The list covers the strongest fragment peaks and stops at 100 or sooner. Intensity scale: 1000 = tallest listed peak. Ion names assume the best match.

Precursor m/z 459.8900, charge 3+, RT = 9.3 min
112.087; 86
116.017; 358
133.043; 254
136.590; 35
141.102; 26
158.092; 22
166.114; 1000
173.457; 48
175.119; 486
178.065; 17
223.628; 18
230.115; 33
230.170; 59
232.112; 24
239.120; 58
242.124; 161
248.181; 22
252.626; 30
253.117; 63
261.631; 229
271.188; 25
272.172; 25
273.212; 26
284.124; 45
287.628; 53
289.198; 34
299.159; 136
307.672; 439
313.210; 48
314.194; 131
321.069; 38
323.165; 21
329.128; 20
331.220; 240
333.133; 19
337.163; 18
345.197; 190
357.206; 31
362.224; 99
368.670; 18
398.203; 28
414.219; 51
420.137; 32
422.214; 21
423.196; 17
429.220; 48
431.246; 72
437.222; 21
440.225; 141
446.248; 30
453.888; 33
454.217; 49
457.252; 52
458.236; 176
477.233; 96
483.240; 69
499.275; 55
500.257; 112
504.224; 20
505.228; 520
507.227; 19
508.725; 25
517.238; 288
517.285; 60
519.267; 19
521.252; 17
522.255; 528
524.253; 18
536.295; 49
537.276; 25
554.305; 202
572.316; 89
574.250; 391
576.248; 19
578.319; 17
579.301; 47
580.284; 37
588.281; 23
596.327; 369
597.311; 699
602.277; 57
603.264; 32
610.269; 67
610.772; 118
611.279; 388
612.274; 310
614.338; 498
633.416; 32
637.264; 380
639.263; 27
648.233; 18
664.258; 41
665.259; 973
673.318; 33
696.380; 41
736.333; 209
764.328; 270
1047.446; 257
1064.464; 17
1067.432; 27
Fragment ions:
175.119  y1 +R
331.220  y2 +R
166.114  y2^2+
446.248  y3 +D
223.628  y3^2+
517.285  y4 +A
614.338  y5 +P
307.672  y5^2+
357.206  y6^2+ +V
437.222  y7^2+ +C(+57.02)
517.238  y8^2+ +C(+57.02)
345.197  b1 +(+229.16)-D
505.228  b2 +C(+57.02)
665.259  b3 +C(+57.02)
764.328  b4 +V
1047.446  b7 +PAD
602.277  b8^2+ +R
158.092  y1-NH3
313.210  y2-H2O
314.194  y2-NH3
429.220  y3-NH3
499.275  y4-H2O
500.257  y4-NH3
596.327  y5-H2O
597.311  y5-NH3
299.159  y5-NH3^2+
696.380  y6-NH3
508.725  y8-NH3^2+
477.233  a2
637.264  a3
736.333  a4
453.888  parent-H2O^3+
454.217  parent-NH3^3+
284.124  PAD internal
321.069  C(+57.02)C(+57.02) internal
420.137  C(+57.02)C(+57.02)V internal
440.225  PADR internal
112.087  imm. R-NH3
133.043  imm. C(cam)
230.170  tag ion
ID: (+229.16)-DC(+57.02)C(+57.02)VPADRR (prob. 99%)
PTMs: a TMT 6/10/11-plex tag on the N-terminus, carbamidomethylation on C2 and carbamidomethylation on C3
Formula: C51[13C]4H93N18[15N]O18S2
Theoretical neutral mass: 1376.6492 Da
Mass error: -0.7 ppm
Intensity explained: 65%
Bond coverage: 8 of 8
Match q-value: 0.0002
Species: Homo sapiens

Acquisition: Sample from Homo sapiens. Recorded for this sample: material: sperm from semen; clinical group: normal. Protein cleavage by trypsin. Recorded with HCD fragmentation (instrument: Orbitrap Fusion).